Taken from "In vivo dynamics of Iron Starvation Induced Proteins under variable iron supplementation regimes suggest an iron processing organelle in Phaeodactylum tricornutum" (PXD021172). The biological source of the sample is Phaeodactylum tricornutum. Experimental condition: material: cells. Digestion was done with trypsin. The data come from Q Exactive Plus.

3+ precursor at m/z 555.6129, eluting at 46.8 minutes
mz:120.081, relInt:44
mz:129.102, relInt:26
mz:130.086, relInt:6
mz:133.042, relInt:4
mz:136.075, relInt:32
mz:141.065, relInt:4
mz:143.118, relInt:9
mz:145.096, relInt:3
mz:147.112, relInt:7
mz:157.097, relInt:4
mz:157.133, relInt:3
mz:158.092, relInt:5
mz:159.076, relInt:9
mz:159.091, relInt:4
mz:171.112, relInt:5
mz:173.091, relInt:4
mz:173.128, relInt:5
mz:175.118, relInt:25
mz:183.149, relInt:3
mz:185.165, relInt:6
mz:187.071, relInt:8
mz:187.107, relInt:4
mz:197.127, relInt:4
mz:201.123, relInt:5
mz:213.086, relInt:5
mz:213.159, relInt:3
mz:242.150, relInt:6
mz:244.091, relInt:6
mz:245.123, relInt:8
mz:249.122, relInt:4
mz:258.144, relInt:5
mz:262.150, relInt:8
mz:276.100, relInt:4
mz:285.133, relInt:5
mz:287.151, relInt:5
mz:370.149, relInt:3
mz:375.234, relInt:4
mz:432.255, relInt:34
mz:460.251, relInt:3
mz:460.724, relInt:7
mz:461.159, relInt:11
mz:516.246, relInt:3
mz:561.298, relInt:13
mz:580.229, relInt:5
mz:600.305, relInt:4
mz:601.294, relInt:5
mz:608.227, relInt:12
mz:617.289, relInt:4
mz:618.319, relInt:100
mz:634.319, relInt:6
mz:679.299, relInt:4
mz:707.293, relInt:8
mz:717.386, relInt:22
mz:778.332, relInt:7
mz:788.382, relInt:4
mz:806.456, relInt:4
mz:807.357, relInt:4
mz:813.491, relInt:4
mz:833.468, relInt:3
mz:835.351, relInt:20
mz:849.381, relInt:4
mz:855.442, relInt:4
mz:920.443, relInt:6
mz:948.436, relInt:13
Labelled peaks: imm. F at 120.08, internal VG-CO at 129.10, imm. C(cam) at 133.04, imm. Y at 136.08, internal VA-CO at 143.12, internal VG at 157.10, y1-NH3 at 158.09, internal GE-CO at 159.08, internal VA at 171.11, internal LS-CO at 173.13, y1 at 175.12, internal LV-CO at 185.17, internal GE at 187.07, internal LS at 201.12, internal LV at 213.16, internal AGL at 242.15, internal GEG at 244.09, y2-NH3 at 245.12, internal GLS at 258.14, y2 at 262.15, internal HF at 285.13, y3 at 375.23, y4 at 432.26, b3 at 461.16, y5 at 561.30, a4 at 580.23, y6-H2O at 600.31, y6-NH3 at 601.29, b4 at 608.23, b11^2 at 617.29, y6 at 618.32, a5 at 679.30, b5 at 707.29, y7 at 717.39, b6 at 778.33, a7 at 807.36, b7 at 835.35, a8 at 920.44, b8 at 948.44
Likeliest peptide: YC(+57.02)HFVAGLVGEGLSR
Probability: 0.99
Chemical formula: C74H113N21O21S; Calculated monoisotopic mass: 1663.8141 Da; Precursor mass error: +1.7 ppm; Explained intensity: 83%; Cleavages seen: 12 of 14; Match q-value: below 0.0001; Protein: Squalene synthase (PTTT1_LOCUS10173, A0A8J9SQZ5); Neutral mass: 1663.817 Da